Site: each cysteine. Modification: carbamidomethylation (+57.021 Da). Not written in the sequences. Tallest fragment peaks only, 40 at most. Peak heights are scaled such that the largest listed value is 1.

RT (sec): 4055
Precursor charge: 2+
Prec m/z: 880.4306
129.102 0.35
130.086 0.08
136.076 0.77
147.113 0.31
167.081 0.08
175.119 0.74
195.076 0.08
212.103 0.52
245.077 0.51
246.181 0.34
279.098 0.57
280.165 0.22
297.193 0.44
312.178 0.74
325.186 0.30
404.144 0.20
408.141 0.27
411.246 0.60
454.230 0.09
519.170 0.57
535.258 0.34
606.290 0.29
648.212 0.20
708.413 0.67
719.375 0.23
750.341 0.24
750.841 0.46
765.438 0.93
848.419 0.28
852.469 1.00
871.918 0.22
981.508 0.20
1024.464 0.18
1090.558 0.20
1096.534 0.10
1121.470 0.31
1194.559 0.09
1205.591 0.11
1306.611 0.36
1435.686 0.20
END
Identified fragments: [(129.10, "y1-H2O"), (130.09, "y1-NH3"), (147.11, "y1"), (195.08, "b2-NH3"), (212.10, "b2"), (246.18, "y2"), (297.19, "a3"), (325.19, "b3"), (454.23, "b4"), (535.26, "y4"), (606.29, "y5"), (719.38, "y6"), (848.42, "y7"), (871.92, "prec-NH3^2"), (1024.46, "b9-NH3"), (1090.56, "y9"), (1205.59, "y10"), (1435.69, "y12")]
Match: (+26)-QGLETDNKELACEVK [85%]
Mass error: +0.5 ppm
Explained intensity: 32%
Bond coverage: 11 of 14
Protein match: Myosin-10 (Myh10, Q61879)
Location: 1227-1241
Observed mass: 1758.847 Da

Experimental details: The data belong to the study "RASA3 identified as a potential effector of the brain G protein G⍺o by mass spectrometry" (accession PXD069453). Material from Mus musculus was analysed. Recorded for this sample: material: whole brain lysate immunoprecipitate; treatment: anti-Gαo IP, GDP; dose: 100 µM nucleotide; extract: gel plug in-gel tryptic digest. Digestion: trypsin. Fragment spectra were generated by HCD and measured on Q Exactive Plus.